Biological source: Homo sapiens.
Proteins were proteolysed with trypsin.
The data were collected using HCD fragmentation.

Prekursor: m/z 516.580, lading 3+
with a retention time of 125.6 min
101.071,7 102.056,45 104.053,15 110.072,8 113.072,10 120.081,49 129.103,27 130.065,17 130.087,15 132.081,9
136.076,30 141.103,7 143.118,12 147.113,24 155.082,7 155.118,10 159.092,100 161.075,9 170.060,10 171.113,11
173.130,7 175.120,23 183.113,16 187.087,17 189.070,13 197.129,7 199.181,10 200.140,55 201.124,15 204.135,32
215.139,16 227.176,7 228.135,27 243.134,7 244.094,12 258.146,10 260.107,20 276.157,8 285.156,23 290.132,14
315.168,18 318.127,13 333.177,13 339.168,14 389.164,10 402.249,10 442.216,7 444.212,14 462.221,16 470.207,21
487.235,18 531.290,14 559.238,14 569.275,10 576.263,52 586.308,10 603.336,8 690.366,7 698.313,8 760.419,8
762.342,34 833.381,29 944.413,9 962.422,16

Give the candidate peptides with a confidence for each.
#1 NLGMAVEAWNEEGK [99%]

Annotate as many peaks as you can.
147.113 = y1, 204.135 = y2, 333.177 = y3, 462.221 = y4, 576.263 = y5, 762.342 = y6, 833.381 = y7, 962.422 = y8, 228.135 = b2, 285.156 = b3, 487.235 = b5, 586.308 = b6, 129.103 = y1-H2O, 130.087 = y1-NH3, 315.168 = y3-H2O, 444.212 = y4-H2O, 559.238 = y5-NH3, 944.413 = y8-H2O, 470.207 = b5-NH3, 569.275 = b6-NH3, 698.313 = b7-NH3, 200.140 = a2, 143.118 = int. LG-CO, 161.075 = int. GM-CO, 171.113 = int. LG, 189.070 = int. GM, 244.094 = int. NE, 260.107 = int. GMA, 102.056 = imm. E, 104.053 = imm. M, 159.092 = imm. W

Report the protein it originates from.
Acetoacetyl-CoA synthetase (AACS, Q86V21), residues 463 to 476.

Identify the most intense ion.
The ion imm. W accounts for m/z 159.092: the immonium ion of tryptophan.

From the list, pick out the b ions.
b2, b3, b5 and b6.

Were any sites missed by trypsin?
No site was missed.